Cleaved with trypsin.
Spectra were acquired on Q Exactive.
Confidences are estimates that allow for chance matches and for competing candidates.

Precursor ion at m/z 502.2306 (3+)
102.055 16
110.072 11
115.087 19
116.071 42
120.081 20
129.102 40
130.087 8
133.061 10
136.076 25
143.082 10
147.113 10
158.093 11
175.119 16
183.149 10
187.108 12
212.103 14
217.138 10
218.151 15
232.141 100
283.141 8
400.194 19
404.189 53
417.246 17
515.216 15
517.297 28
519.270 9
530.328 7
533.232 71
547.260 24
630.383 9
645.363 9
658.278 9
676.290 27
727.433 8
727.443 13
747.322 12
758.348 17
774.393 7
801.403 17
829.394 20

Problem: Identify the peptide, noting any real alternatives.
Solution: {"DQRFPNAE[Methyl]EGDGR": "90%"}

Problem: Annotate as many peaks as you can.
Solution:
232.141	y2
533.232	y5
404.189	y4
676.290	y6
547.260	b4
829.394	b7
120.081	immonium F
400.194	b3
801.403	a7
175.119	y1
102.055	immonium E
515.216	y5-H2O
212.103	int(PN)
747.322	y7
158.093	y1-NH3
658.278	y6-H2O
519.270	a4
283.141	int(PNA)

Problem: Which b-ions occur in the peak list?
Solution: b3, b4 and b7.